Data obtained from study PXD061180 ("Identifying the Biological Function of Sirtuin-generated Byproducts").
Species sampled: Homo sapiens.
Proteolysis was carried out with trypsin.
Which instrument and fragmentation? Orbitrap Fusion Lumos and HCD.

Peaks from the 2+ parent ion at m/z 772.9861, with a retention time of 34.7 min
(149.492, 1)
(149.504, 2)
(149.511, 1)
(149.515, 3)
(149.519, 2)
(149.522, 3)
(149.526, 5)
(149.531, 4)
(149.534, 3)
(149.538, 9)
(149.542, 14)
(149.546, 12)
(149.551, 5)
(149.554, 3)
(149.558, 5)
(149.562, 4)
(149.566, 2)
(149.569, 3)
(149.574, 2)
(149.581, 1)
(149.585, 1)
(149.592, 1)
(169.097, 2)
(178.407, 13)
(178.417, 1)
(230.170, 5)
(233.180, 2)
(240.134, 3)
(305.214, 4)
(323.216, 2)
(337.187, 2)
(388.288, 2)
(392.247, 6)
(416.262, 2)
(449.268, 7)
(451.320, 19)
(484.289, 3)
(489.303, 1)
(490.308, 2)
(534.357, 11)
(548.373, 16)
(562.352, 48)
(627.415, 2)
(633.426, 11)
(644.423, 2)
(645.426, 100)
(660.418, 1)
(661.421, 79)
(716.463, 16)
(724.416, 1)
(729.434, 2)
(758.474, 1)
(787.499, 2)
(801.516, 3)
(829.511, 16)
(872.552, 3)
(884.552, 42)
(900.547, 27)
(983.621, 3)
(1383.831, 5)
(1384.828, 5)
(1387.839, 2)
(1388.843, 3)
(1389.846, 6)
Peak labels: y1 +K[TMTpro] = 451.320, y2 +P = 548.373, y3 +P = 645.426, y4 +A = 716.463, y5 +A = 787.499, y6 +P = 884.552, y7 +V = 983.621, b1 +[TMTpro]-S = 392.247, b2 +G = 449.268, b3 +L = 562.352, b4 +V = 661.421, b5 +P = 758.474, b6 +A = 829.511, b7 +A = 900.547, y3-H2O = 627.415, a3 = 534.357, a4 = 633.426, a6 = 801.516, a7 = 872.552, int. PA = 169.097, int. PAA = 240.134, int. PAAP = 337.187, tag ion = 305.214
Interpretation: [TMTpro]-SGLVPAAPPK[TMTpro] 99%
Modified residues: a TMTpro tag on the N-terminus and a TMTpro tag on K10
Precursor mass error: -0.4 ppm
Explained intensity: 74%
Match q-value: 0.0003
Protein: Microtubule-associated protein 4 (MAP4, P27816)
Organism: Homo sapiens
Observed mass: 1543.958 Da
Termini: one end was not made by the enzyme